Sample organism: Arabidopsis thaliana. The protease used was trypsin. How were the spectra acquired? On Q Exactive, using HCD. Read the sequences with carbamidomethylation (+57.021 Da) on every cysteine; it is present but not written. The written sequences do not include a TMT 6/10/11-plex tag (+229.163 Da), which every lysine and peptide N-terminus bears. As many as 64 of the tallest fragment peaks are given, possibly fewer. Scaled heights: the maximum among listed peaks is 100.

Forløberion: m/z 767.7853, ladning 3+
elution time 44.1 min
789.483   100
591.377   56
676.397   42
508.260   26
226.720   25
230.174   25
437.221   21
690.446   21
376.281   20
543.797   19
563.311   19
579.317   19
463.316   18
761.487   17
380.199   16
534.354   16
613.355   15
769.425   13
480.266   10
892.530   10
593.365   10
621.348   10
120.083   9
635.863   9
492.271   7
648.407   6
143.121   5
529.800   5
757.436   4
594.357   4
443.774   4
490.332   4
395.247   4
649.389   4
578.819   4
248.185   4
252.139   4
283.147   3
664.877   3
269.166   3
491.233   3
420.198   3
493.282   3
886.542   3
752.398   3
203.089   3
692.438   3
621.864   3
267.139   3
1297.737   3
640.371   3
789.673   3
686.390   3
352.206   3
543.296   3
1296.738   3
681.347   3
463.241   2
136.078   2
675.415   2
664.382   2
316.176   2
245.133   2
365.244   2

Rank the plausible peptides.
* FDAILPPGQGAIMAVGASK: almost certain

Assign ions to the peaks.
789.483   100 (b5)
591.377   56 (y4)
676.397   42 (b4)
508.260   26 (internal PPGQGA)
226.720   25 (?)
230.174   25 (intact tag)
437.221   21 (internal PPGQG)
690.446   21 (y5)
376.281   20 (y1)
543.797   19 (?)
563.311   19 (b3)
579.317   19 (?)
463.316   18 (y2)
761.487   17 (y6)
380.199   16 (internal PPGQ)
534.354   16 (y3)
613.355   15 (?)
769.425   13 (?)
480.266   10 (?)
892.530   10 (y7)
593.365   10 (?)
621.348   10 (?)
120.083   9 (immonium F)
635.863   9 (?)
492.271   7 (b2)
648.407   6 (a4)
143.121   5 (?)
529.800   5 (?)
757.436   4 (?)
594.357   4 (?)
443.774   4 (?)
490.332   4 (?)
395.247   4 (?)
649.389   4 (?)
578.819   4 (?)
248.185   4 (?)
252.139   4 (internal PPG)
283.147   3 (internal PGQ)
664.877   3 (?)
269.166   3 (?)
491.233   3 (?)
420.198   3 (?)
493.282   3 (b2 M+1)
886.542   3 (b6)
752.398   3 (?)
203.089   3 (internal MA)
692.438   3 (?)
621.864   3 (?)
267.139   3 (?)
1297.737   3 (b11 M+1)
640.371   3 (?)
789.673   3 (?)
686.390   3 (?)
352.206   3 (?)
543.296   3 (?)
1296.738   3 (b11)
681.347   3 (?)
463.241   2 (?)
136.078   2 (?)
675.415   2 (?)
664.382   2 (?)
316.176   2 (internal AIM)
245.133   2 (internal IM)
365.244   2 (?)